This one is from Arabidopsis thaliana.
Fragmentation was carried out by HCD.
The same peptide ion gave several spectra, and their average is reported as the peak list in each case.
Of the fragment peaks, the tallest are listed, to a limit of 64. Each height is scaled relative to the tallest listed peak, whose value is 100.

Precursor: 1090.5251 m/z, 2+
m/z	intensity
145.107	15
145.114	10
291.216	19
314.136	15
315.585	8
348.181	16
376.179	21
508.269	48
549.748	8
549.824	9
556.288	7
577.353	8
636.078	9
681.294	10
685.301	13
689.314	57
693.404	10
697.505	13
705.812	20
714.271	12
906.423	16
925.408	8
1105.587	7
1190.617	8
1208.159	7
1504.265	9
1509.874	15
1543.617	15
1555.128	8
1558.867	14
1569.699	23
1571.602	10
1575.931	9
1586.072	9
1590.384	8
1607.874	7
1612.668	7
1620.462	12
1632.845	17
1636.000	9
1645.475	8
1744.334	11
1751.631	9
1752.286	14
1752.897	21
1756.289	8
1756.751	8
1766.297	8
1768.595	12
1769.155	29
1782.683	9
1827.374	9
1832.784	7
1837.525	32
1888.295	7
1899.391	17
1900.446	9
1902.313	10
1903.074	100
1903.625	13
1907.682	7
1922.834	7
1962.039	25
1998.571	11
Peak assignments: {"689.314": "b5", "508.269": "y3", "376.179": "b2", "291.216": "y1", "906.423": "y6", "348.181": "a2", "145.107": "cleaved tag"}
ID: (+144.10)-AC(+57.02)PTDVLEMIPWDGC(+57.02)K(+144.10)
Conf.: 90%
Mods: an iTRAQ 4-plex tag on the N-terminus, carbamidomethylation on C2, carbamidomethylation on C15 and an iTRAQ 4-plex tag on K16
Calculated monoisotopic mass: 2179.0356 Da
Bonds covered: 5 of 15
From protein: Photosystem I iron-sulfur center (psaC, P62090)
Residues: 20-35
Protein's organism: Arabidopsis thaliana
Order taken from the database: A1-C2, P3-D5, V6-I10, P11-D13, G14-C15